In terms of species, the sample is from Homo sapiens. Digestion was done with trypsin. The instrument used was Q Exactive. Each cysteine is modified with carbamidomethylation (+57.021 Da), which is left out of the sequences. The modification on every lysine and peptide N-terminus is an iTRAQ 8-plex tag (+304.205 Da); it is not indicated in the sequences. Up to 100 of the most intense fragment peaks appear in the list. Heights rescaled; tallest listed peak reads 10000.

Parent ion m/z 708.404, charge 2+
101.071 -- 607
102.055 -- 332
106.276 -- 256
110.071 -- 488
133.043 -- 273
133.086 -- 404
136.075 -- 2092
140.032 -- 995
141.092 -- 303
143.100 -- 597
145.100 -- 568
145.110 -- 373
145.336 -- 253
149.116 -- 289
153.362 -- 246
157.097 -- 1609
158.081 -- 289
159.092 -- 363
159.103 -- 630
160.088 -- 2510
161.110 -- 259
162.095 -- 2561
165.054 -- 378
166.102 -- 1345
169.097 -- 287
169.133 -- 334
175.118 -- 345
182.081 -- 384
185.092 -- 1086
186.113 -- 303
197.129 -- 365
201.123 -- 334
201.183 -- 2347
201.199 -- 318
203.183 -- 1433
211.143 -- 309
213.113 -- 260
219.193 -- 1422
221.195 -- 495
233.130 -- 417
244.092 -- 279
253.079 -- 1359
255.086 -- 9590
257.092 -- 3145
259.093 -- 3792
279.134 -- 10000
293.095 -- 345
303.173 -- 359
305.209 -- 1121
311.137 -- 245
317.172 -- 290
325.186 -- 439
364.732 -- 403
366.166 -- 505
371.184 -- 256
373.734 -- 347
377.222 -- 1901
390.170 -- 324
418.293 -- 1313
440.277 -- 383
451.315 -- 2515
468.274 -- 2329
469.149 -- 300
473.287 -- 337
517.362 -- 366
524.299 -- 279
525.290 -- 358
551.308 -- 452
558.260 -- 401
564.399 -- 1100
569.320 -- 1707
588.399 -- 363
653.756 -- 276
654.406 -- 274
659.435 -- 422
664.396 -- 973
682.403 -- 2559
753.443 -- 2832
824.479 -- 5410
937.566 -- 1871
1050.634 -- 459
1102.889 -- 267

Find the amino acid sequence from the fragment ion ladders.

Taking the precursor at m/z 708.404 with its charge of 2+, we get a neutral mass of 1414.793 Da.

Reading from the C-terminal end, the y series starts at water plus a proton (19.018):
y1 182.081: +163.063 = Y
y2 279.134: +97.053 = P
y3 366.166: +87.032 = S
Gap from the last y ion to MH+: 1049.63 = an unresolved gap

b-ion series, N-terminus onward, starting at 1.007 (a proton):
b1 468.274: +467.267 = Y with the terminal +304.21
b2 569.320: +101.046 = T
b3 682.403: +113.083 = L/I
b4 753.443: +71.040 = A
b5 824.479: +71.036 = A
b6 937.566: +113.087 = L/I
b7 1050.634: +113.068 = L/I
Step from the last b ion to MH+ less water: 347.16 = an unresolved gap

The match is YTIAALLSPY (calculated mass 1414.801 Da). The ladders do not distinguish L from I.

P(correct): 0.99
Fragment matches:
279.13  y2
824.48  b5
753.44  b4
682.40  b3
468.27  b1
136.08  Y immonium
937.57  b6
569.32  b2
664.40  b3-H2O
366.17  y3
1050.63  b7
551.31  b2-H2O
182.08  y1
440.28  a1
654.41  a3